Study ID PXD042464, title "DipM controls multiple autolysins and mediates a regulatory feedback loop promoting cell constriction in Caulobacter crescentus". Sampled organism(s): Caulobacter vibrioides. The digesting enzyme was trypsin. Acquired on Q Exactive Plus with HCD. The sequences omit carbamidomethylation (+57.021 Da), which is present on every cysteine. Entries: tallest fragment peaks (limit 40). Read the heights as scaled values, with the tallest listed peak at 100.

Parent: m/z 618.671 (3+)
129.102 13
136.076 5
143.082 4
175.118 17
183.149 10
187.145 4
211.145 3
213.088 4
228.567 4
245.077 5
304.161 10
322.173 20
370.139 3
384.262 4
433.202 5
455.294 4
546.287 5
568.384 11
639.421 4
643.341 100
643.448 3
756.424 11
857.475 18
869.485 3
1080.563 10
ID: AALKAIANDETLPLEER
Confidence in the match: 99%
Modifications: none
Calculated monoisotopic mass: 1852.9894 Da
Intensity explained: 86%
Cleavages seen: 12 of 16
Taxon: Caulobacter vibrioides
Order not fixed by the main ion series: L3-K4, N8-E10
Labelled peaks:
  643.341 y5
  322.173 y5++
  857.475 y7
  175.118 y1
  568.384 b6
  756.424 y6
  304.161 y2
  1080.563 b11-H2O
  183.149 int. LP-CO
  433.202 y3
  546.287 y4
  245.077 int. DE
  143.082 b2
  639.421 b7
  455.294 b5
  384.262 b4
  211.145 int. LP